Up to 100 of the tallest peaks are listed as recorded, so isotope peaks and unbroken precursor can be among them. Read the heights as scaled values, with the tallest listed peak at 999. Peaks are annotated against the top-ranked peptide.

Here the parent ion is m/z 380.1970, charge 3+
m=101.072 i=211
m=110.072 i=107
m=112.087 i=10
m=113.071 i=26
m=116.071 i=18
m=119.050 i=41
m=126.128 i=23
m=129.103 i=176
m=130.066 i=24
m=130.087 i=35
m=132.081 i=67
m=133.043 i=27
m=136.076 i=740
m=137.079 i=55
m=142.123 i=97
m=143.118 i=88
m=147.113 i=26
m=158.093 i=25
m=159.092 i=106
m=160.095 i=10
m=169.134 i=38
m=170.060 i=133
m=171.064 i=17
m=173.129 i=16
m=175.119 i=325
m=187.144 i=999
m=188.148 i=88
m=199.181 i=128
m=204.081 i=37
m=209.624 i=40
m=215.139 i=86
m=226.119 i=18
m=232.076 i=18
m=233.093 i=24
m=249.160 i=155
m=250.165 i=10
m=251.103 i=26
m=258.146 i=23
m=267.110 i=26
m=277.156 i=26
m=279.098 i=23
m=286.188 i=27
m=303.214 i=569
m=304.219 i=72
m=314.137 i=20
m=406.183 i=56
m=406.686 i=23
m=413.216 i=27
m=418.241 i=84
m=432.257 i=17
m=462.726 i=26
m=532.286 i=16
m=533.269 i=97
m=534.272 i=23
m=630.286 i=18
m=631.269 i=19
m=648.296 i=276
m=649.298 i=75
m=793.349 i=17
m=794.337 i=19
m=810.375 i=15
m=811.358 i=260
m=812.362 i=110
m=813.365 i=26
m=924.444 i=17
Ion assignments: -
Best match: unknown

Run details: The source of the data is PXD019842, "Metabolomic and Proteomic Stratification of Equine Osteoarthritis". The specimen is from Equus caballus. The sample: material: synovial fluid; extract: native (no depletion). Protease: trypsin. Note that the instrument was Q Exactive.